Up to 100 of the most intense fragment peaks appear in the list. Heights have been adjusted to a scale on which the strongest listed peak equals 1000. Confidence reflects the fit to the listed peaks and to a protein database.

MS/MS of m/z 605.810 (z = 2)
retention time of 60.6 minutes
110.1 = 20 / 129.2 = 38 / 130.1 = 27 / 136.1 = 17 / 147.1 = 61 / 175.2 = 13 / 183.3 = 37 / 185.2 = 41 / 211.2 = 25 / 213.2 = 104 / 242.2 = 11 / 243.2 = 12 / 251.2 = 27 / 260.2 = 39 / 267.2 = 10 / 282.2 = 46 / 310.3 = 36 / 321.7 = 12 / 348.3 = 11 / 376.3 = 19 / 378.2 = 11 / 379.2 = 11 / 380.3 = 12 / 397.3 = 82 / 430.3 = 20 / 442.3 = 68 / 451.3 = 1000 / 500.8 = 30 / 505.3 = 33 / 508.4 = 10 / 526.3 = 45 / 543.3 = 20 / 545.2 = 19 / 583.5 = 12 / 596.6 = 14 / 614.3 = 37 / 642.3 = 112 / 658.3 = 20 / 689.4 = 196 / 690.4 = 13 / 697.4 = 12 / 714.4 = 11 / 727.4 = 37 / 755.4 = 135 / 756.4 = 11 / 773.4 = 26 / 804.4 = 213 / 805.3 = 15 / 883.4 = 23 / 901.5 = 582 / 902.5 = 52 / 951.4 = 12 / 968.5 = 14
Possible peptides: {"[Gln->pyro-Glu]-QVVPDYEHLK": "confident, 99%"}
Mods: cyclisation to pyroglutamate on the N-terminus
Elemental formula: C56H83N13O17
Matched intensity: 76%
Ion assignments: 110.1 immonium H, 129.2 y1-H2O, 136.1 immonium Y, 147.1 y1, 183.3 a2, 211.2 b2, 260.2 y2, 282.2 a3, 310.3 b3, 397.3 y3, 442.3 y7-H2O²⁺, 451.3 y7²⁺, 500.8 y8²⁺, 505.3 b5-NH3, 526.3 y4, 689.4 y5, 690.4 y5 M+1, 804.4 y6, 805.3 y6 M+1, 883.4 y7-H2O, 901.5 y7, 902.5 y7 M+1, 951.4 b8

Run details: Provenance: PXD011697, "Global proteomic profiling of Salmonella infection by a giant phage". Sampled organism(s): Salmonella phage SPN3US. Sample conditions: material: cells; medium: M9CA medium with glucose. The peptides result from digestion with trypsin. Instrument: Orbitrap Fusion Lumos. The fragment scans are low resolution (about ±0.5 m/z).